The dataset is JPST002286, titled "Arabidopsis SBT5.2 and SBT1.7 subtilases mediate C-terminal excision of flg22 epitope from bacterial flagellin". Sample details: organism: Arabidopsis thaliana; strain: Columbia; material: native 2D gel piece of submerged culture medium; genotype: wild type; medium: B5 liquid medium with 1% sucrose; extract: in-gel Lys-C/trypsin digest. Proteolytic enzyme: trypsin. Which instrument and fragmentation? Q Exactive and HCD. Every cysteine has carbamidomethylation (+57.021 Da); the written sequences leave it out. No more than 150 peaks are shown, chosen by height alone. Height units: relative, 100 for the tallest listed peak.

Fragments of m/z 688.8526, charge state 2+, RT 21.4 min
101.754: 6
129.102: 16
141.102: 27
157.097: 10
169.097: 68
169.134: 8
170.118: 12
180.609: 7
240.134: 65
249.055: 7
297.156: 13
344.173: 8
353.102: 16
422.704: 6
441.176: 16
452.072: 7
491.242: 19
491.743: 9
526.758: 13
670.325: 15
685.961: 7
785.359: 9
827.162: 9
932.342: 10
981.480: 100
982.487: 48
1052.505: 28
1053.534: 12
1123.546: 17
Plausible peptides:
1. GVPAAPVDNFYAR | 0.99
Modified residues: none; Elemental formula: C63H93N17O18; Monoisotopic mass: 1375.6884 Da; Mass error: +1.6 ppm; Matched intensity: 76%; Backbone bonds with an ion: 6 of 12; From protein: Beta-hexosaminidase 1 (HEXO1, A7WM73); Residues: 517-529; Neutral mass: 1375.691 Da; Residues whose order the peaks leave open: G1-V2, P6-V7, N9-R13
What each peak is:
y5	670.325
y6	785.359
y8	981.480
y8^2	491.242
y9	1052.505
y9^2	526.758
y10	1123.546
b2	157.097
a2	129.102
int. PA-28	141.102
int. PA	169.097
int. PAA	240.134
y8^2 isotope	491.743
y8 isotope	982.487